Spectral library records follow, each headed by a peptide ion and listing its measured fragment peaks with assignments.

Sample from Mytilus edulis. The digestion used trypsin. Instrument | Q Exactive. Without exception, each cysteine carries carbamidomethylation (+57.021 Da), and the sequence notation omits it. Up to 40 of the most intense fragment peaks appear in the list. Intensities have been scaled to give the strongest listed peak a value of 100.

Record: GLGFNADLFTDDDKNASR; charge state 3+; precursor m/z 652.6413
201.1230 (100), 1146.5917 (100), 946.4740 (97), 1021.4536 (79) [y9], 1168.5209 (75) [y10]
229.1178 (69), 848.4387 (66), 1045.5414 (60), 143.1176 (56) [a2], 1012.4865 (55)
272.1237 (53), 1245.6686 (44), 136.0756 (44), 805.3799 (42) [y7], 760.4023 (41)
360.1552 (40), 661.3247 (40), 920.4033 (40) [y8], 575.3271 (39) [y5], 789.3928 (33)
245.0951 (32), 1028.5305 (30), 887.4621 (30), 371.1910 (29), 800.4081 (29)
186.0871 (28), 808.4251 (28), 177.1019 (27), 159.0915 (26), 200.1388 (25) [a3]
424.7223 (24), 614.3059 (23), 426.2209 (22), 732.3190 (22), 1396.6158 (22) [y12]
447.2303 (21) [y4], 641.3035 (21) [y11++], 1281.6112 (20) [y11], 986.5121 (19), 171.1125 (19) [b2]
Assignment confidence: near certain